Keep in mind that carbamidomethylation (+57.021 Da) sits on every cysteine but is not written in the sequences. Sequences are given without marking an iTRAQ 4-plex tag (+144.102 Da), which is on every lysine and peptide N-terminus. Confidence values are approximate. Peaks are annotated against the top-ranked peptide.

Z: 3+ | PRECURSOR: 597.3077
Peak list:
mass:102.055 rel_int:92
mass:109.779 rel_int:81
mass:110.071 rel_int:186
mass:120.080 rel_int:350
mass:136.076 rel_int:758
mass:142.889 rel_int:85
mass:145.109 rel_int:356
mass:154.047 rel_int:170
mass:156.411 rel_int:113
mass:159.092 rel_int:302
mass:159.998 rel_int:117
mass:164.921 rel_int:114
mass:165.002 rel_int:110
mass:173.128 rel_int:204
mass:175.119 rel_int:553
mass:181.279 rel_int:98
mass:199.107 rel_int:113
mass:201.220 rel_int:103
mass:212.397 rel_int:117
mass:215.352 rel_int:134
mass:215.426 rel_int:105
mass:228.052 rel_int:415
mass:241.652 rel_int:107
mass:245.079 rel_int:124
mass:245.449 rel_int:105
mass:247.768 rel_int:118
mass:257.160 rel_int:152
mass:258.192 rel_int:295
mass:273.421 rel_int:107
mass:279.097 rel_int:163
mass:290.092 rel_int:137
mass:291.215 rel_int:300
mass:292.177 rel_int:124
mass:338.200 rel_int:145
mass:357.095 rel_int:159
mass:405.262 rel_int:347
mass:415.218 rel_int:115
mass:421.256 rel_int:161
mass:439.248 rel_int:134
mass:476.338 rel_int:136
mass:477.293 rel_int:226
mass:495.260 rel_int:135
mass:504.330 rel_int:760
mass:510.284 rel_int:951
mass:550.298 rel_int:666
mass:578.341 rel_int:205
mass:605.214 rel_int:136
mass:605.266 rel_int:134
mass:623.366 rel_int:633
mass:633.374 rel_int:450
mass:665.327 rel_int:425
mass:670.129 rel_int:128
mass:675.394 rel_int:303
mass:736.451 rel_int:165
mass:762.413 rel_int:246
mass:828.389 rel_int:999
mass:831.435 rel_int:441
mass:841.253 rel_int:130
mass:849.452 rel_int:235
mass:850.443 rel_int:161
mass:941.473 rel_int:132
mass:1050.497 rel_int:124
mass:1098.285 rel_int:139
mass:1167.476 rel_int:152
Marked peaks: 175.119 y1, 421.256 y3, 550.298 y4, 665.327 y5, 828.389 y6, 941.473 y7, 258.192 b1, 405.262 b2, 504.330 b3, 633.374 b4, 762.413 b5, 849.452 b6, 257.160 y2-NH3, 831.435 b6-H2O, 476.338 a3, 245.079 int. DE, 279.097 int. YD, 102.055 imm E, 120.080 imm F, 136.076 imm Y, 145.109 intact tag
Putative IDs: {"LFVEESIYDEFVR": "99%"}
Formula: C81[13C]3H124N17[15N]O25; Theoretical neutral mass: 1788.9056 Da; Mass error: -2.4 ppm; Explained intensity: 50%; Bond coverage: 11 of 12; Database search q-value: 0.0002; Precursor neutral mass: 1788.901 Da; Order not shown by the fragments: F11-V12

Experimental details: Source species: Mus musculus. Experimental condition: material: sperm; itraq mix: Cmtm4 knockout and wild type. Enzyme: trypsin. What were the spectra measured on? Q Exactive.